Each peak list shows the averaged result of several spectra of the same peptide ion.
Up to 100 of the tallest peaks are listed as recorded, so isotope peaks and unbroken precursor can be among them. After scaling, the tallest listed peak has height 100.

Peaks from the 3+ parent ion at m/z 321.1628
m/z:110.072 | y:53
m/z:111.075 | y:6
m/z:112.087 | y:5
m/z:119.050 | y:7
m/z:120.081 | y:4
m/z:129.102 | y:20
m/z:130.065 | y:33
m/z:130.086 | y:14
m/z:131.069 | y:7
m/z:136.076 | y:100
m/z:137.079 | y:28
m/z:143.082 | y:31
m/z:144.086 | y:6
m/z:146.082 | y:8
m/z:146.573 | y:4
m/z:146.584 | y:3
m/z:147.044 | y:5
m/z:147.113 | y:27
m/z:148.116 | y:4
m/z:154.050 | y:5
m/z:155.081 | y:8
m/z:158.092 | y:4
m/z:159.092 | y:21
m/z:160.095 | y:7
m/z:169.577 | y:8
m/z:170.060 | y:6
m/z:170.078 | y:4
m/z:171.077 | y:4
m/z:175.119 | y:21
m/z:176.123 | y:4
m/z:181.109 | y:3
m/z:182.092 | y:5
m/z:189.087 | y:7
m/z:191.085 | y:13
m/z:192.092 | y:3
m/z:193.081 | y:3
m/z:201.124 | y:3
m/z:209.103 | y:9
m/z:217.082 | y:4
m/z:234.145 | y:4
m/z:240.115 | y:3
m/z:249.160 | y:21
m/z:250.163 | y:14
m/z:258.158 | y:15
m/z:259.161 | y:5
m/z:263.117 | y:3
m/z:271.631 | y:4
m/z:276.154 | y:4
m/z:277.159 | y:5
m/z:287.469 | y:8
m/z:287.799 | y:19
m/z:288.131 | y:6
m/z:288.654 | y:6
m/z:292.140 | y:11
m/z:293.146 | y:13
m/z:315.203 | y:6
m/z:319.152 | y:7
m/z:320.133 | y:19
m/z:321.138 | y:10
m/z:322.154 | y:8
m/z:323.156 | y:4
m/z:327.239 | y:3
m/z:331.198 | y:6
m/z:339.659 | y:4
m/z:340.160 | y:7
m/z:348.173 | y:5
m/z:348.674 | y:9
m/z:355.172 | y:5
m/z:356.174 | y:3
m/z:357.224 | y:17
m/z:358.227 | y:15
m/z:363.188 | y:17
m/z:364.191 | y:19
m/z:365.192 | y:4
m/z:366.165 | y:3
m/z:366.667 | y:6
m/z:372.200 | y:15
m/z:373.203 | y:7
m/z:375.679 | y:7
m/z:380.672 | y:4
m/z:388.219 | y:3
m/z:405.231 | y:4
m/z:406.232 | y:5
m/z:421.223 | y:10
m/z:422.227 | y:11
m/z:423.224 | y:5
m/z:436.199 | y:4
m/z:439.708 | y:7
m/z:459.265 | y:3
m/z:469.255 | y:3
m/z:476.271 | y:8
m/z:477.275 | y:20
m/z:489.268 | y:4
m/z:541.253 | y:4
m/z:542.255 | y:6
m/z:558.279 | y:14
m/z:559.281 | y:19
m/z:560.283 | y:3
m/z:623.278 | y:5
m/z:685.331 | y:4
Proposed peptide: YLSENAHK (prob. 0.98)
Theoretical neutral mass: 960.4665 Da
Explained intensity: 31%
Bond coverage: 4 of 7
From protein: tRNA-dihydrouridine(20/20a) synthase (dusA, P32695)
Position in protein: 319-326
Taxon: Escherichia coli
Residues the ladder does not order: Y1-L2, N5-H7
Explained peaks:
imm Y: 136.076
imm H: 110.072
imm Y isotope: 137.079
y(1): 147.113
a(2): 249.160
y(1)-H2O: 129.102
b(3): 364.191
y(1)-NH3: 130.086
imm H isotope: 111.075
b(2): 277.159
y(1) isotope: 148.116
b(3) isotope: 365.192
y(6): 685.331
y(4): 469.255

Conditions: The specimen is from Escherichia coli. The fragments were produced by HCD.